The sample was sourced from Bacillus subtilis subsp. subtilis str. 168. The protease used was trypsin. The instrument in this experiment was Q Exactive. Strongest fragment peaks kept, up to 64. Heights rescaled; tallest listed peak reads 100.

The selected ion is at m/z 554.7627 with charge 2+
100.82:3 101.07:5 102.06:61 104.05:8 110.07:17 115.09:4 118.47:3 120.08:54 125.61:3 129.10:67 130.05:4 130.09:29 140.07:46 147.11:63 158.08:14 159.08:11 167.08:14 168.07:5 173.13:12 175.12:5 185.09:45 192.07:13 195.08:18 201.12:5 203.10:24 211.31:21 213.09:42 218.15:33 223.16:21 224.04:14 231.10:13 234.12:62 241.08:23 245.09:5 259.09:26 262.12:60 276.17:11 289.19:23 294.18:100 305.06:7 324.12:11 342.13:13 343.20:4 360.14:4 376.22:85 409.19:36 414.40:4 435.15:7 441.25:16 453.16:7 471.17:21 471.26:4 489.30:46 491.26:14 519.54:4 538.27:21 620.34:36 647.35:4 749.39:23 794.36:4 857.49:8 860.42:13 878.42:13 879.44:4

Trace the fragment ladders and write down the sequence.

The precursor at m/z 554.7627, charge 2+, has a neutral mass of 1107.511 Da.

Reading the y ions from the C-terminus, with water plus a proton (19.018) as the start:
y1 147.11: +128.09 = K
y2 218.15: +71.04 = A
y3 289.19: +71.04 = A
y4 376.22: +87.03 = S
y5 489.30: +113.08 = L/I
y6 620.34: +131.04 = M
y7 749.39: +129.05 = E
y8 878.42: +129.03 = E
From the final y ion to the full peptide (MH+): 230.10 = possibly E + T, or M + V

b ladder from the N-terminus, baseline proton = 1.007:
b2 231.10: +230.09 = possibly E + T, or M + V
b3 360.14: +129.04 = E

These steps get as far as {230.09}EEMLSAAK, leaving the gaps open. Leu and Ile weigh the same, so both are written L.

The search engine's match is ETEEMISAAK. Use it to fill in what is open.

ET weighs 230.090, for the gap of 230.09.
Peptide mass: 1107.512 Da (calculated).

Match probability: 0.99
Fragment annotation:
102.06	a1
104.05	immonium M
129.10	y1-H2O
130.09	y1-NH3
147.11	y1
201.12	y2-NH3
203.10	a2
213.09	b2-H2O
218.15	y2
231.10	b2
289.19	y3
342.13	b3-H2O
360.14	b3
376.22	y4
471.17	b4-H2O
489.30	y5
620.34	y6
749.39	y7
860.42	y8-H2O
878.42	y8